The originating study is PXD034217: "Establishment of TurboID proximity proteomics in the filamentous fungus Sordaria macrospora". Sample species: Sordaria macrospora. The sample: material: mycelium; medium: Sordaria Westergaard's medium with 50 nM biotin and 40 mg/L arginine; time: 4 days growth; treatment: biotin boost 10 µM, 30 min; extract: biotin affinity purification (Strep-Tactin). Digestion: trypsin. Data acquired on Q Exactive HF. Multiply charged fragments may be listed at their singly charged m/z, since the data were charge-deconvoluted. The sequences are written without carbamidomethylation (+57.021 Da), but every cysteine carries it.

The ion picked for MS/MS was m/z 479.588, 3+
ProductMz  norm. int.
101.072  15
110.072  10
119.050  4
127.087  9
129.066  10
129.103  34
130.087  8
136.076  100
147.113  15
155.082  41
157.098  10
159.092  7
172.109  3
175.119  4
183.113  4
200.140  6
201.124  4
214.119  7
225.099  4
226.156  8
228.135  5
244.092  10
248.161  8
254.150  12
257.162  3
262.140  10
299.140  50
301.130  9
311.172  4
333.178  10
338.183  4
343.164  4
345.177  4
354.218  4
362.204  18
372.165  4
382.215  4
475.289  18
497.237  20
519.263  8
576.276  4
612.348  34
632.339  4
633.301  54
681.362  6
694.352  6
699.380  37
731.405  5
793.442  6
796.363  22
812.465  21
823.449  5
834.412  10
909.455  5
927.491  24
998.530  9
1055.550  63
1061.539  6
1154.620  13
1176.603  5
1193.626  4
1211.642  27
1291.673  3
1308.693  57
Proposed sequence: GAPGVGADLSHINTK - confident
Modified residues: none | Elemental formula: C61H101N19O21 | Theoretical neutral mass: 1435.7419 Da | Cleavages seen: 13 of 14 | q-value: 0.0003 | Source protein: Malate dehydrogenase (SMACR_08400, A0A8S8ZBS2) | Protein positions: 54-68 | Neutral mass: 1435.742 Da
Peaks accounted for: 101.072 -> a2; 110.072 -> Imm-H; 127.087 -> PG-CO internal; 129.066 -> b2; 129.103 -> y1-H2O; 130.087 -> y1-NH3; 147.113 -> y1; 155.082 -> PG internal; 157.098 -> GV internal; 183.113 -> LS-H2O internal; 200.140 -> IN-CO internal; 201.124 -> LS internal; 214.119 -> GVG internal; 225.099 -> SH internal; 228.135 -> IN internal; 244.092 -> GAD internal; 248.161 -> y2; 254.150 -> PGV internal; 311.172 -> PGVG internal; 338.183 -> LSH internal; 343.164 -> VGAD internal; 345.177 -> y3-NH3; 362.204 -> y3; 475.289 -> y4; 497.237 -> PGVGAD internal; 612.348 -> y5; 699.380 -> y6; 812.465 -> y7; 927.491 -> y8; 998.530 -> y9; 1055.550 -> y10; 1154.620 -> y11; 1193.626 -> y12-H2O; 1211.642 -> y12; 1291.673 -> y13-NH3; 1308.693 -> y13